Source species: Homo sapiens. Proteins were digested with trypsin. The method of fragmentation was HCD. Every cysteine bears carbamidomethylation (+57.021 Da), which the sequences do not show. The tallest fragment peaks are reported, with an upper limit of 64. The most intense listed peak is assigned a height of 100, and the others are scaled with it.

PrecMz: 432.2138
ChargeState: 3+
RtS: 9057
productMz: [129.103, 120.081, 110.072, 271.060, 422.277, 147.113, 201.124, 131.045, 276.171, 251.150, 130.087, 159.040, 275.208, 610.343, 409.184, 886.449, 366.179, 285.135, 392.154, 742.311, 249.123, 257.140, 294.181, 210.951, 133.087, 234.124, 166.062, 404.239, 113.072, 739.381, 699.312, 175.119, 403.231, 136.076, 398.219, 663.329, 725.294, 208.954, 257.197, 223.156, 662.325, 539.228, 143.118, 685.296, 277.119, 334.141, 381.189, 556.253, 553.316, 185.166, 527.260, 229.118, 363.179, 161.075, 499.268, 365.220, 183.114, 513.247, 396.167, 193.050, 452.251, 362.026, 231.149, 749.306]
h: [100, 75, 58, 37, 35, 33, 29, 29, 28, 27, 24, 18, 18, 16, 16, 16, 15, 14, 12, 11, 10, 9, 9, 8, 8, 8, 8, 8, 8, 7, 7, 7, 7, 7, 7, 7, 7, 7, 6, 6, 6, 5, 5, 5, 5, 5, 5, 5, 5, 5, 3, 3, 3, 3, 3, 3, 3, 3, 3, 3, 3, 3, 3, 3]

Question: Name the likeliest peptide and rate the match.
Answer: [Carbamyl]-DLHFEGMFKK
Est. probability: 0.99
Not ruled out: none close

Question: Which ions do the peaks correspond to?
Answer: 147.11 y1 +K; 275.21 y2 +K; 422.28 y3 +F; 553.32 y4 +M; 610.34 y5 +G; 739.38 y6 +E; 886.45 y7 +F; 159.04 b1 +[Carbamyl]-D; 409.18 b3 +LH; 556.25 b4 +F; 685.30 b5 +E; 742.31 b6 +G; 129.10 y1-H2O; 130.09 y1-NH3; 257.20 y2-H2O; 131.05 a1; 381.19 a3; 223.16 internal-LH-CO; 249.12 internal-FE-CO; 251.15 internal-LH; 257.14 internal-HF-CO; 276.17 internal-FK; 277.12 internal-FE; 285.14 internal-HF; 334.14 internal-FEG; 398.22 internal-LHF; 527.26 internal-LHFE; 110.07 H immonium; 120.08 F immonium

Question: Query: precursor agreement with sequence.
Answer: The theoretical m/z is 432.2131, which gives an error of +1.5 ppm.

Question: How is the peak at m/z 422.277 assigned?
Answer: For m/z 422.277, the assignment is y3: the last 3 residues (FKK), charge 1+.